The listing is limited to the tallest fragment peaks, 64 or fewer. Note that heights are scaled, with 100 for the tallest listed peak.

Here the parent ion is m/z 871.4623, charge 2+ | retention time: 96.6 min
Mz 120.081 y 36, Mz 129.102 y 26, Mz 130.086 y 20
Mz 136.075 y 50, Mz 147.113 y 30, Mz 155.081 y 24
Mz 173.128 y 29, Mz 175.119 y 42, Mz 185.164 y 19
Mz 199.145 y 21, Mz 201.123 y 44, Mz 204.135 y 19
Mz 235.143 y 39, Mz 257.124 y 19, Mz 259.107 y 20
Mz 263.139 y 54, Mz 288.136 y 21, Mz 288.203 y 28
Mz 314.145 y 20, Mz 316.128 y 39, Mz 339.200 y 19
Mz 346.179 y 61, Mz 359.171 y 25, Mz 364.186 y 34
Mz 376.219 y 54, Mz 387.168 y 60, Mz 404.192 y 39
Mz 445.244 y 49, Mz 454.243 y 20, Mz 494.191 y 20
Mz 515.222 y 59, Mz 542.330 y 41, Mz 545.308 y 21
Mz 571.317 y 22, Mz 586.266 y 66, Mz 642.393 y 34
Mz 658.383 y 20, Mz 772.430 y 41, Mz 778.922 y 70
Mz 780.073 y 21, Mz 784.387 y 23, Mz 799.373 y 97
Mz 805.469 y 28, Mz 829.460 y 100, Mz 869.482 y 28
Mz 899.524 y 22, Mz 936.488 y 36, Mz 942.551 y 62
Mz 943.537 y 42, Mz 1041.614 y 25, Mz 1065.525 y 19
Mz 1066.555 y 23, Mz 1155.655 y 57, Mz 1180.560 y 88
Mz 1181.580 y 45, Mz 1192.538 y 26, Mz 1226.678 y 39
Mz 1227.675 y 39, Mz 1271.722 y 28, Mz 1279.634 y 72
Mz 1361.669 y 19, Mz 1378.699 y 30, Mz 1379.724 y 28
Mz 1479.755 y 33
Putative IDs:
* VYTVVDEMFLAGEIR: 90%
Chemical formula: C79H124N18O24S
Theoretical neutral mass: 1740.8757 Da
Precursor mass error: +19.7 ppm
Backbone bonds with an ion: 11 of 14
Source protein: AP-2 complex subunit sigma (Ap2s1, P62743)
Position in protein: 110-124
Species: Mus musculus
Observed mass: 1740.910 Da
Stretches of unproven order: V1-Y2, A11-E13
Labelled peaks: {"imm F": 120.081, "imm Y": 136.075, "y1": 175.119, "a2": 235.143, "b2": 263.139, "y2": 288.203, "b3-H2O": 346.179, "b3": 364.186, "b4-H2O": 445.244, "y5": 545.308, "y6": 658.383, "y7": 805.469, "y8": 936.488, "y9": 1065.525, "y10": 1180.560, "y11": 1279.634, "y12-NH3": 1361.669, "y12": 1378.699, "y13": 1479.755}

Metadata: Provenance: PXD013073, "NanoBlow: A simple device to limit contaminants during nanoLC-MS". Derived from Mus musculus. The peptides come from proteins digested with trypsin. Measured on Q Exactive (HCD).